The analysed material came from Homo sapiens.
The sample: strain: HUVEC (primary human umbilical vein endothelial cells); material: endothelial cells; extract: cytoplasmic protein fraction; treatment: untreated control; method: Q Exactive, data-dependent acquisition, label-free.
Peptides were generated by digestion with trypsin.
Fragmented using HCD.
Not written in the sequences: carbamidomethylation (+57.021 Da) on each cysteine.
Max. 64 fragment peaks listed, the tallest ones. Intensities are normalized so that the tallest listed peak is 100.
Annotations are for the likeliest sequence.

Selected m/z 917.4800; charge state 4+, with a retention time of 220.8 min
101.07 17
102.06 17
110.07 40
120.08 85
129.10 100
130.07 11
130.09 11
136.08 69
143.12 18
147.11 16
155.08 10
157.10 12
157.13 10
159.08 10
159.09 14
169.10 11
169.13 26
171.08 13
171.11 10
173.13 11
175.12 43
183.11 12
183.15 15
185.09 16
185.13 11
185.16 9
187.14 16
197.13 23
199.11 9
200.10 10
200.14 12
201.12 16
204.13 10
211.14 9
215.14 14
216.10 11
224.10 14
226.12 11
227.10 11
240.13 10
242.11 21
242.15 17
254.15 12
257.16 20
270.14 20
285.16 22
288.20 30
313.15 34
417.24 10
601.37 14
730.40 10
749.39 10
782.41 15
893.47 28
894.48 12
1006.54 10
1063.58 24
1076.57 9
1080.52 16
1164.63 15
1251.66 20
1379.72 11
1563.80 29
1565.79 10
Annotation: 175.12: y1 +R, 288.20: y2 +L, 417.24: y3 +E, 601.37: y5 +AL, 730.40: y6 +E, 893.47: y7 +Y, 1006.54: y8 +I, 1063.58: y9 +G, 1164.63: y10 +T, 1251.66: y11 +S, 1379.72: y13 +GA, 1563.80: y15 +PS, 782.41: y15^2, 242.11: a3, 216.10: int(SGA), 242.15: int(AAV), 257.16: int(AKG), 313.15: int(PSGA), 102.06: E immonium, 120.08: F immonium, 136.08: Y immonium
Proposed peptides:
1. GN[Deamidated]PTVEVDLYTAKGLFRAAVPSGASTGIYEALELR | 0.85
2. GNPTVEVDLYTAKGLFRAAVPSGASTGIYEALELR via the M+1 peak | 0.05
PTMs: deamidation on N2
Molecular formula: C164H260N42O53
Monoisotopic mass: 3665.8941 Da
Intensity explained: 44%
Backbone bonds with an ion: 12 of 34
From protein: Gamma-enolase (ENO2, P09104)
Position in protein: 16-50
Observed mass: 3665.891 Da